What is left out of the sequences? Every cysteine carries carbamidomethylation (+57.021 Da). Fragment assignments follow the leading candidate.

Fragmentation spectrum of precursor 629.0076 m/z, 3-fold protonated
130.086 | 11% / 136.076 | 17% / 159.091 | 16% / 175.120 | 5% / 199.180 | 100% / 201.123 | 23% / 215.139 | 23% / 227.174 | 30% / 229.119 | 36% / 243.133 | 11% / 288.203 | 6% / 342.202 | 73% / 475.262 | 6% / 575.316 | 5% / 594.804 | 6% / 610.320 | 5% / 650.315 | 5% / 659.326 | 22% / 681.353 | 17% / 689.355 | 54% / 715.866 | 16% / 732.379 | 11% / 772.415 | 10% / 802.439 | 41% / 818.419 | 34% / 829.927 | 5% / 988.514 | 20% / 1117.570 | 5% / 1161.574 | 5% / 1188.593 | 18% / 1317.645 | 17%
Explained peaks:
y6 610.320
y7 681.353
y8 818.419
y10 988.514
y11 1117.570
y12 1188.593
y12(2+) 594.804
y13 1317.645
y13(2+) 659.326
y14(2+) 715.866
y15(2+) 772.415
y16(2+) 829.927
b2 227.174
b3 342.202
y1-17 130.086
y2-17 201.123
y13-18(2+) 650.315
a2 199.180
int IE-28 215.139
int LD 229.119
int IE 243.133
Peptide call: LLDLIEAEGIHAFGTSAK [99%]
PTMs: none
Calculated monoisotopic mass: 1883.9993 Da
Mass error: +0.9 ppm
Share of listed intensity explained: 75%
Bond coverage: 10 of 17
Order not fixed by the main ion series: G9-I10, F13-K18

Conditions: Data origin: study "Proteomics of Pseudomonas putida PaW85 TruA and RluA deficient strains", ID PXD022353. The specimen is from Pseudomonas putida KT2440. Sample details: strain: PaW85 (KT2440 isogenic); material: whole cells; genotype: wild type; medium: M9 glucose + casamino acids; time: mid-log phase. For digestion, trypsin was used. The peptides were measured on LTQ Orbitrap XL.